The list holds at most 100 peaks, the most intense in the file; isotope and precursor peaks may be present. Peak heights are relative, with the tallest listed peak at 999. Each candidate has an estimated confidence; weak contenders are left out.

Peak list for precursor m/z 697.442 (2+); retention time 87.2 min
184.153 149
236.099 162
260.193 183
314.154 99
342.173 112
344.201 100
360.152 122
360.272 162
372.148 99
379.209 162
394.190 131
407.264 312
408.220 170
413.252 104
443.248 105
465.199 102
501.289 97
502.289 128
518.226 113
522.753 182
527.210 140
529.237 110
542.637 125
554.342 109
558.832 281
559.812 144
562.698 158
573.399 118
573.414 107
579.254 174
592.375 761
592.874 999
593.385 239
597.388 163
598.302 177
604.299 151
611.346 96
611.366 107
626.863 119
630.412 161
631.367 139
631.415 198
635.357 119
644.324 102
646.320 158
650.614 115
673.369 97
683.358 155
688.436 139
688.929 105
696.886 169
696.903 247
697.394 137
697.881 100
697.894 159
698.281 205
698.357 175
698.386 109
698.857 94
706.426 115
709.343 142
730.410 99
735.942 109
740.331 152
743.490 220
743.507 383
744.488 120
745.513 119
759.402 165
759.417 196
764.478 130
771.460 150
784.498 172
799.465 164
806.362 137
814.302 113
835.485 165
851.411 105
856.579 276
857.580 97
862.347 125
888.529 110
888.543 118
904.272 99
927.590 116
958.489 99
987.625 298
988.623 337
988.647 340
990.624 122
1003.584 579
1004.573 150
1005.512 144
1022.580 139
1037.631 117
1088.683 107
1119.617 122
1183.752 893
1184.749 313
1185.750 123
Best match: PIPVMLLGVTLLK (confidence 99%)
PTMs: none
Matched intensity: 36%
Backbone bonds with an ion: 7 of 12
Taxon: Homo sapiens
Neutral mass: 1392.869 Da
Peak labels: 260.193 (y2), 573.399 (y5), 630.412 (y6), 743.507 (y7), 856.579 (y8), 987.625 (y9), 1183.752 (y11), 592.375 (y11++), 407.264 (b4), 764.478 (b7), 1003.584 (b10-H2O), 688.436 (precursor-H2O++), 688.929 (precursor-NH3++), 344.201 (VML internal), 592.874 (y11++ 13C), 857.580 (y8 13C), 988.623 (y9 13C), 1184.749 (y11 13C), 1185.750 (y11 13C2)

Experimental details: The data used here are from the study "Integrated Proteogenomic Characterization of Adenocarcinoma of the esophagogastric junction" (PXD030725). The origin of the sample is Homo sapiens. Sample conditions: material: esophagogastric junction tissue. Digestion: trypsin. Acquired on autoflex.